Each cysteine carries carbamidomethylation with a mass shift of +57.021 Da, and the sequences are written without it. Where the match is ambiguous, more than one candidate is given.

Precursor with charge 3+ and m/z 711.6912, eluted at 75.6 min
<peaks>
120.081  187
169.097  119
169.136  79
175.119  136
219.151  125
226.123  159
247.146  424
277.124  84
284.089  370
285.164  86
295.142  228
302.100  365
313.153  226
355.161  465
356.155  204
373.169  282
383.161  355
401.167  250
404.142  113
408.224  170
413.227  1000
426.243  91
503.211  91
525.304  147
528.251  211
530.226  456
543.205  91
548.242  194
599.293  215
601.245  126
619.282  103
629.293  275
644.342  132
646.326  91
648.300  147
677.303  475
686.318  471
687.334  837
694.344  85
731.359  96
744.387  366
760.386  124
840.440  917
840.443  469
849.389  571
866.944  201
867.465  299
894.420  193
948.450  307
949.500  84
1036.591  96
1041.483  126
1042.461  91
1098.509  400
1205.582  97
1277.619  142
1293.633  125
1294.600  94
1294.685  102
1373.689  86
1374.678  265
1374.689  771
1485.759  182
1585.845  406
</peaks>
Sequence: EGDVFVIPAGSIVYSAN[+0.9840]THR
Confidence in the match: secure
Calculated monoisotopic mass: 2132.0538 Da
Mass error: -1.0 ppm
Bond coverage: 12 of 19
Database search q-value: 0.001
Residues whose order the peaks leave open: E1-D3, V6-I7, P8-A9, G10-I12, T18-H19
Fragment ions: {"175.119": "y1 +R", "413.227": "y3 +TH", "528.251": "y4 +N[+0.9840]", "599.293": "y5 +A", "686.318": "y6 +S", "849.389": "y7 +Y", "948.450": "y8 +V", "1205.582": "y11 +GSI", "1373.689": "y13 +PA", "687.334": "y13^2", "1585.845": "y15 +VI", "866.944": "y16^2 +F", "302.100": "b3 +EGD", "401.167": "b4 +V", "548.242": "b5 +F", "760.386": "b7 +VI", "284.089": "b3-H2O", "383.161": "b4-H2O", "530.226": "b5-H2O", "629.293": "b6-H2O", "169.097": "int PA", "219.151": "int VF-CO", "247.146": "int VF", "313.153": "int PAGS", "525.304": "int PAGSIV", "120.081": "imm(F)"}

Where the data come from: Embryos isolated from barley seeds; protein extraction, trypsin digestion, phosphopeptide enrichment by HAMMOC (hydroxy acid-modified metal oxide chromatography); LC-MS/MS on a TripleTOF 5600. The protease used was trypsin. Which instrument? TripleTOF 5600.